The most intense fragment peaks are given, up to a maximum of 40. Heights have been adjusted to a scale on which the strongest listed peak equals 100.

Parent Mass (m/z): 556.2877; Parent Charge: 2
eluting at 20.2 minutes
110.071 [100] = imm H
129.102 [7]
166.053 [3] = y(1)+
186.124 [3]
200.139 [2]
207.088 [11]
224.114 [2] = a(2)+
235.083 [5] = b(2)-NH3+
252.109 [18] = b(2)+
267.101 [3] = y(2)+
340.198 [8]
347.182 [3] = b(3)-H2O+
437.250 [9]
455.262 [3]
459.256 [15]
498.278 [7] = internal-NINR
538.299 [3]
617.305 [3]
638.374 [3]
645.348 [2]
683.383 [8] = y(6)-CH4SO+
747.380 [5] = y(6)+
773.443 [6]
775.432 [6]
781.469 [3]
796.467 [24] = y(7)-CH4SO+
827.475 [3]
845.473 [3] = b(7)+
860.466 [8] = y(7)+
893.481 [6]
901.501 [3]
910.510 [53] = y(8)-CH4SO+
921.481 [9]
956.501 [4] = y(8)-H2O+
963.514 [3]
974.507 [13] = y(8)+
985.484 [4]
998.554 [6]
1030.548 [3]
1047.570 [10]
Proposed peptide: HNINRPLTM(+15.99) 99%
PTMs: oxidation on M9; Mass error: +0.4 ppm; Cleavages seen: 5 of 8; Organism: Homo sapiens; Observed mass: 1110.561 Da

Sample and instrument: In terms of species, the sample is from Homo sapiens. Conditions of this sample: material: lung tumor tissue; clinical group: non-small cell lung carcinoma; extract: MHC class I immunoprecipitation (W6/32), eluted peptides. Sample preparation did not include digestion with a protease. These spectra were measured on orbitrap.